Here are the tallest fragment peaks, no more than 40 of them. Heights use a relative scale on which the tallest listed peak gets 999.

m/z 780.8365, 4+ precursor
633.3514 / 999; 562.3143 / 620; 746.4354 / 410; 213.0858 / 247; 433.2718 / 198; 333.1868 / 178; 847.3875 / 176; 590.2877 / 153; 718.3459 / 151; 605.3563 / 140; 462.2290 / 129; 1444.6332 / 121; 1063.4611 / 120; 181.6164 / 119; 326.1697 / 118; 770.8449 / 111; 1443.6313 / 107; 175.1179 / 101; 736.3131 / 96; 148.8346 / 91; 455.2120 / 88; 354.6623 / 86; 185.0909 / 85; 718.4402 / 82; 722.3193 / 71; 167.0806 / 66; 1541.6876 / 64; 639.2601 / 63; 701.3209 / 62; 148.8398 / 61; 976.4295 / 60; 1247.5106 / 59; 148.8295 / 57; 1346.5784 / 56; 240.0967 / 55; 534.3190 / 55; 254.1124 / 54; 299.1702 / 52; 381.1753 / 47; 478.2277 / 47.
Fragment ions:
  175.1179 y(1)
  333.1868 y(3)
  462.2290 y(4)
  590.2877 y(5)
  718.3459 y(6)
  847.3875 y(7)
  976.4295 y(8)
  1063.4611 y(9)
  433.2718 b(1)
  562.3143 b(2)
  633.3514 b(3)
  746.4354 b(4)
  701.3209 y(6)-NH3
  1247.5106 y(11)-H3PO4
  1346.5784 y(12)-H3PO4
  1443.6313 y(13)-H3PO4
  722.3193 y(13)-H3PO4++
  770.8449 y(14)-H3PO4++
  534.3190 a(2)
  605.3563 a(3)
  718.4402 a(4)
  185.0909 internal PD-CO
  213.0858 internal PD
  326.1697 internal IPD
  455.2120 internal PDLE
  1444.6332 y(13)-H3PO4 isotope
Top hit: [TMTpro]-QEAIPDLEDS[Phospho]PPVS[Phospho]DSEEQQESAR (prob. 0.95)
Modified residues: a TMTpro tag on the N-terminus, phosphorylation on S10 and phosphorylation on S14
Elemental formula: C116[13C]7H197N31[15N]2O57P2
Monoisotopic mass: 3119.3182 Da
Matched intensity: 83%
Bond coverage: 12 of 23
Protein match: Death-inducer obliterator 1 (DIDO1, Q9BTC0)
Location: 796-819
Protein's organism: Homo sapiens
Observed mass: 3119.317 Da
Order not fixed by the main ion series: P5-D15, S22-A23

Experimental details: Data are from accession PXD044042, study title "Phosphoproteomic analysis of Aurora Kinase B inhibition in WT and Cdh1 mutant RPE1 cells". The specimen is from Homo sapiens. Conditions of this sample: strain: RPE1; material: cells; tmt mix: wild type and Cdh1 mutant, barasertib and untreated. Protease used: trypsin. Fragmentation by HCD; spectra measured on Orbitrap Eclipse.